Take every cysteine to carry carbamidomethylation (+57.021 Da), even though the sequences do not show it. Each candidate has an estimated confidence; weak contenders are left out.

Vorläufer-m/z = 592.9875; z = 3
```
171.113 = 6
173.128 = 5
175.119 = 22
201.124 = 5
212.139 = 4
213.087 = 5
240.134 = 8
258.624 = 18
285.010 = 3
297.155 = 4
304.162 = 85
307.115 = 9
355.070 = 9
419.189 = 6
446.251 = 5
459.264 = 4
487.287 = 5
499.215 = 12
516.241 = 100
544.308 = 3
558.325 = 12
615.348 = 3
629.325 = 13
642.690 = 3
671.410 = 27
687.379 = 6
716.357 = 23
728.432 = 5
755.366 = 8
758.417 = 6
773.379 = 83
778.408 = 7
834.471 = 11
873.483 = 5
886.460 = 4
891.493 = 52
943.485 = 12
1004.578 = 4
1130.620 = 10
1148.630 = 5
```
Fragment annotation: {"y1+ +R": 175.119, "y2+ +E": 304.162, "y3+ +D": 419.189, "y4+ +P": 516.241, "y4++": 258.624, "y5+ +I": 629.325, "y6+ +S": 716.357, "y7+ +G": 773.379, "y8+ +L": 886.460, "y9+ +G": 943.485, "b5+": 487.287, "b6+ +A": 558.325, "b7+ +L": 671.410, "b8+ +Y": 834.471, "b9+ +G": 891.493, "b9++": 446.251, "b10+ +L": 1004.578, "b12+ +GS": 1148.630, "y4-NH3+": 499.215, "y7-H2O+": 755.366, "b9-H2O+": 873.483, "b12-H2O+": 1130.620, "int GL": 171.113, "int SI-CO": 173.128, "int SI": 201.124, "int PD": 213.087}
Possible peptides:
* GSTKIALYGLGSIPDER - 99%
PTMs: none; Elemental formula: C78H129N21O26; Monoisotopic mass: 1775.9418 Da; Intensity explained: 88%; Cleavages seen: 12 of 16; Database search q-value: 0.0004; Species: Homo sapiens; Observed mass: 1775.941 Da

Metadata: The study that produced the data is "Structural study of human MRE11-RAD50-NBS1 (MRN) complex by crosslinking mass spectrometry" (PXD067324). Derived from Homo sapiens. Conditions of this sample: material: purified recombinant MRN complex with ATM and DNA; strain: Expi293F (expression host); treatment: BS3 crosslinking with 80 bp dsDNA, ATP and ATM; extract: in-gel trypsin digest. The protein sample was treated with trypsin for digestion. The mass spectrometer was Orbitrap Exploris 480. The software merged each recognised isotope cluster into one peak at charge 1.